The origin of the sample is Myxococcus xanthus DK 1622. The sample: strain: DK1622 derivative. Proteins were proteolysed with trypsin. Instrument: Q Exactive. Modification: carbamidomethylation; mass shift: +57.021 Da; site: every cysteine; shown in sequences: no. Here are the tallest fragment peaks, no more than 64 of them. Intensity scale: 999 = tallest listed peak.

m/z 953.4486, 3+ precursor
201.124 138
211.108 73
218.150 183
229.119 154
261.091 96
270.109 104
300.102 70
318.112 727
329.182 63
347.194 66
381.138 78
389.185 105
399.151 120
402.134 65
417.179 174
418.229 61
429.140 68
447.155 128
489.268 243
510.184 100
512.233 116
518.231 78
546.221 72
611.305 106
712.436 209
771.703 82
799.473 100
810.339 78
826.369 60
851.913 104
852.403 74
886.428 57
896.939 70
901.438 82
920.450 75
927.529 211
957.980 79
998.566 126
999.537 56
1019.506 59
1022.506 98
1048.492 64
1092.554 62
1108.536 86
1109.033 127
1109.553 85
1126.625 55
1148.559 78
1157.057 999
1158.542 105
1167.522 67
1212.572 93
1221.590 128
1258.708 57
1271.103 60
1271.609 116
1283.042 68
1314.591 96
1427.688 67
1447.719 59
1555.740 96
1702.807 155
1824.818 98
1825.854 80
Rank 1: GMEVEPGDELVFQIFYRDEDAAEAK [0.99]
Mods: none; Molecular formula: C126H188N30O44S; Error: +4.3 ppm; Bond coverage: 16 of 24; Protein match: Transcription termination/antitermination protein NusA (nusA, Q1DAM8); Location: 94-118; Species: Myxococcus xanthus; Stretches of unproven order: G1-E3, G7-D8, Y16-D20, A24-K25
Assigned peaks:
- 1157.057: y20++
- 318.112: b3
- 489.268: y5
- 218.150: y2
- 417.179: b4
- 1702.807: y14
- 229.119: internal-EV
- 201.124: y2-NH3
- 1221.590: y21++
- 1109.033: y19++ M+1
- 399.151: internal-EPGD
- 512.233: internal-PGDEL
- 1271.609: y22++ M+1
- 611.305: internal-PGDELV
- 389.185: a4
- 270.109: internal-PGD
- 851.913: y14++
- 1022.506: y17++
- 1314.591: y11
- 1555.740: y13
- 261.091: internal-ME
- 1212.572: y21-H2O++
- 1108.536: y19++
- 901.438: y15++
- 957.980: y16++
- 1148.559: y20-NH3++
- 518.231: a5
- 211.108: internal-EV-H2O
- 546.221: b5
- 300.102: b3-H2O
- 1167.522: y10
- 1427.688: y12
- 347.194: y3
- 329.182: y3-H2O
- 418.229: y4
- 1271.103: y22++